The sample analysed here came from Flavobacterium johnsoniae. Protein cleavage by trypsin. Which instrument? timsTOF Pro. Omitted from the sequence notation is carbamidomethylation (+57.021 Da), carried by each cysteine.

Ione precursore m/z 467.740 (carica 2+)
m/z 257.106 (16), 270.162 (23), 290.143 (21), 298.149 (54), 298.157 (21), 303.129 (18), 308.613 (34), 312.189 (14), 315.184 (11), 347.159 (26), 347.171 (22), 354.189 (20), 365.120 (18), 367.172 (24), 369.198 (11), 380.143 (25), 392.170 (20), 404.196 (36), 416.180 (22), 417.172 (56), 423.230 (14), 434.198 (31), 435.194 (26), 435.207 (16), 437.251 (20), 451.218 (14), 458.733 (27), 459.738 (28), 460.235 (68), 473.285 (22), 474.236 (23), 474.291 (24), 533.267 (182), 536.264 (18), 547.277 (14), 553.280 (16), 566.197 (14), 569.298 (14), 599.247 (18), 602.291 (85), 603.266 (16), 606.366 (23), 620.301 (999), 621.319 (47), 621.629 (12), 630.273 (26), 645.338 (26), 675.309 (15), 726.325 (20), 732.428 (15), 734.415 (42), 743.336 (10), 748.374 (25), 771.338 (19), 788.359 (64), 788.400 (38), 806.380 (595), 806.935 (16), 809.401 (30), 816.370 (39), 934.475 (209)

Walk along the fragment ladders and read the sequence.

For precursor m/z 467.740 and charge 2+: neutral mass 933.465 Da.

For the y series, read from the C-terminus and start from water plus a proton (19.018):
y2 290.143: +271.125 = a gap, perhaps D + R
y3 347.171: +57.028 = G
y4 434.198: +87.027 = S
y5 533.267: +99.069 = V
y6 620.301: +87.034 = S
y7 806.380: +186.079 = W
The gap from the last y ion to the whole peptide (MH+) is 128.09, which corresponds to K

b series, read from the N-terminus, beginning at a proton (1.007):
b2 315.184: +314.177 = a gap, perhaps K + W
b? 645.338: +330.154 = an unread stretch
Delta mass, final b ion to full peptide (MH+ minus water): 271.12 = a gap, perhaps D + R

Putting the steps together: KWSVSG[271.125 Da]. This is not a full sequence.

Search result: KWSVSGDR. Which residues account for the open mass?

271.125 Da is DR, whose residues add up to 271.128.
Its calculated mass is 933.467 Da, and the precursor gives 933.465.

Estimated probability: 0.99
Fragment assignments:
620.301	y_6
806.380	y_7
934.475	precursor
533.267	y_5
602.291	y_6-H2O
788.359	y_7-H2O
417.172	y_4-NH3
434.198	y_4
458.733	precursor-H2O^2
645.338	b_6
347.171	y_3
290.143	y_2
298.157	b_2-NH3
603.266	y_6-NH3
315.184	b_2
743.336	b_7-NH3